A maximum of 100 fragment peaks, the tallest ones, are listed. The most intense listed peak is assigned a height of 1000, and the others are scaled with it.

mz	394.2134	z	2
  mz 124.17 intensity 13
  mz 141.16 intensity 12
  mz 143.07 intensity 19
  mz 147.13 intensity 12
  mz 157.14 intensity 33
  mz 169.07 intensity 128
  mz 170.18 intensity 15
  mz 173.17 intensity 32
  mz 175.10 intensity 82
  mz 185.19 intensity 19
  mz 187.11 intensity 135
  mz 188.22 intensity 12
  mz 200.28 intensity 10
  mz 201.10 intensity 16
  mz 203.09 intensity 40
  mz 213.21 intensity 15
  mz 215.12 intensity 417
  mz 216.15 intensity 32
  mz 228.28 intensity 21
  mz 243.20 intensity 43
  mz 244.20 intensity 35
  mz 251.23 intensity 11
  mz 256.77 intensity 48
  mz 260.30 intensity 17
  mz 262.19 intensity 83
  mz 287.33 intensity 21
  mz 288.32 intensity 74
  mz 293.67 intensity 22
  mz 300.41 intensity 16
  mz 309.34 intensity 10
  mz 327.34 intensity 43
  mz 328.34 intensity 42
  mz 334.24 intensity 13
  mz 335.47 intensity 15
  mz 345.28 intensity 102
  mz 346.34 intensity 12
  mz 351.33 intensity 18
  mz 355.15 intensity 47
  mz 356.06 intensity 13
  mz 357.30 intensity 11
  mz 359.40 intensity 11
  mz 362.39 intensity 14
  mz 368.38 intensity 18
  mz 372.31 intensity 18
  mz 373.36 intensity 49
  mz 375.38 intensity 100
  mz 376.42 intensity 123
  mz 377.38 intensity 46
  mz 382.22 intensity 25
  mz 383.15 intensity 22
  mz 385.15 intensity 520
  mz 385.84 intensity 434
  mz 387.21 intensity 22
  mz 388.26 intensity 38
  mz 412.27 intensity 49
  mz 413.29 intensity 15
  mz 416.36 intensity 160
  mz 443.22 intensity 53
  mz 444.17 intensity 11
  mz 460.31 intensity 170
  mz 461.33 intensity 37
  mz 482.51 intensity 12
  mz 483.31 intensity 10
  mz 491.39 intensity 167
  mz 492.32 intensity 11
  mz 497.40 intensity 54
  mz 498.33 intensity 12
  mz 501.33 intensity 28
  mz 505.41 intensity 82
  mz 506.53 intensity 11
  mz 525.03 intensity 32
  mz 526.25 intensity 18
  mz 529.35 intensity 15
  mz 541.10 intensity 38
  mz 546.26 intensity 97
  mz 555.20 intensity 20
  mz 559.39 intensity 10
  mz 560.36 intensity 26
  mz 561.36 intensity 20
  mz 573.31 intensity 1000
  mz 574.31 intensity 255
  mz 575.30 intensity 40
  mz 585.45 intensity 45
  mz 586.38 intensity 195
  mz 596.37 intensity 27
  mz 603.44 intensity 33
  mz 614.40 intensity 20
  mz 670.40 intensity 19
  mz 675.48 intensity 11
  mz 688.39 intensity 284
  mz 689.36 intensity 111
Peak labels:
244.20 → y(2) +PK
345.28 → y(3) +T
460.31 → y(4) +D
573.31 → y(5) +L
688.39 → y(6) +D
215.12 → b(2) +VD
187.11 → a(2)
385.15 → prec-H2O++
461.33 → y(4) isotope
574.31 → y(5) isotope
689.36 → y(6) isotope
Candidate: VDLDTPK
Est. probability: 98%
Modifications: none
Chemical formula: C34H58N8O13
Matched intensity: 48%
Backbone bonds with an ion: 5 of 6
Neutral mass: 786.412 Da

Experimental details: Species in the dataset: Bathymodiolus thermophilus and Bathymodiolus azoricus. Sample conditions: material: gill tissue. Proteins were proteolysed with trypsin. Fragment tolerance: 0.5 m/z.